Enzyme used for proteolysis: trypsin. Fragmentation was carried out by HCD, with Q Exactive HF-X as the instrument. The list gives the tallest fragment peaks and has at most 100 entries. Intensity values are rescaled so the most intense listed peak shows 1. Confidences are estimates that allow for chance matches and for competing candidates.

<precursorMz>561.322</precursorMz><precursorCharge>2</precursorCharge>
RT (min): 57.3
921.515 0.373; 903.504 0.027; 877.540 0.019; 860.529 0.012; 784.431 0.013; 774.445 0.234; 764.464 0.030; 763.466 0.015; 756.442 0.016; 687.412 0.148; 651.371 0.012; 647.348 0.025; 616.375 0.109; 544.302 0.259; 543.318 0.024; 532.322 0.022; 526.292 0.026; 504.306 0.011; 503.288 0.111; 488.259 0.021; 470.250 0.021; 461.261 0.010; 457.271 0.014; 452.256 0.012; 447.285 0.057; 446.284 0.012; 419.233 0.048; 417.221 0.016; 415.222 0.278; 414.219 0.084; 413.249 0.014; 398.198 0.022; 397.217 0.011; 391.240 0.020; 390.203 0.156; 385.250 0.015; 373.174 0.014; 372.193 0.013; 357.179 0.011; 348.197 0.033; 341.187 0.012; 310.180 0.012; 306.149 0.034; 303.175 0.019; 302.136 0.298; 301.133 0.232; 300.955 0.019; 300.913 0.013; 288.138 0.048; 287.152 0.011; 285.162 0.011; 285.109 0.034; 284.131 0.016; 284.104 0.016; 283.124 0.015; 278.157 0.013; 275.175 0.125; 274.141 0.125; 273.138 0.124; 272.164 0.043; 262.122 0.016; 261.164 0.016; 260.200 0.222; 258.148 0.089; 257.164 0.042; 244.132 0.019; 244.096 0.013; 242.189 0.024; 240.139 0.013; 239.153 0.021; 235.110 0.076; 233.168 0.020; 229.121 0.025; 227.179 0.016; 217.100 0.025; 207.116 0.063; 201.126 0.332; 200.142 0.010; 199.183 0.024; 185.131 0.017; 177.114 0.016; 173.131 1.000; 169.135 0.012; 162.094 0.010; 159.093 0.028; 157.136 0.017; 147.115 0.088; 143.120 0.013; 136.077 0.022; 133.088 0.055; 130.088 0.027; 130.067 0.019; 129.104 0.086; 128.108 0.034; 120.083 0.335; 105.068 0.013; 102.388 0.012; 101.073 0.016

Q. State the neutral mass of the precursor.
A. Using (m/z − 1.00728) × 2, the mass is 1120.629 Da.

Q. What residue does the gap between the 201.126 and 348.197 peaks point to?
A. Delta = 147.071; match: phenylalanine (F) (residue mass 147.068).

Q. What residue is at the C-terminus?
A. K = lysine.

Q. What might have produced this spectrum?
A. SIFSALIDQK
Probability correct: 0.99
Not ruled out: n/a

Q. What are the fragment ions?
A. a2 = 173.131 | y8 = 921.515 | Imm-F = 120.083 | b2 = 201.126 | y7 = 774.445 | y3 = 390.203 | y6 = 687.412 | y2 = 275.175 | y4 = 503.288 | y5 = 616.375 | y2-NH3 = 258.148 | y1 = 147.115 | y1-H2O = 129.104 | int(FS) = 235.110 | int(FS-CO) = 207.116 | int(FSA-H2O) = 288.138 | int(IFSA) = 419.233 | int(SAL) = 272.164 | y2-H2O = 257.164 | int(FSA) = 306.149 | b3 = 348.197 | y8-H2O = 903.504 | y1-NH3 = 130.088 | int(ID) = 229.121 | int(FS-H2O) = 217.100 | int(LI-CO) = 199.183 | b5-H2O = 488.259 | int(IF-CO) = 233.168 | int(AL-CO) = 157.136 | int(AL) = 185.131 | int(IF) = 261.164 | b4-H2O = 417.221 | int(LI) = 227.179 | Imm-Q = 101.073 | y7-H2O = 756.442 | int(SALI) = 385.250 | y3-NH3 = 373.174 | y3-H2O = 372.193 | int(DQ) = 244.096 | y8-H2O 2+ = 452.256 | int(IDQ) = 357.179 | y8 2+ = 461.261

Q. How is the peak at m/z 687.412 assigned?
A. At m/z 687.412 the ion is y6, which denotes the last 6 residues (ALIDQK), charge 1+.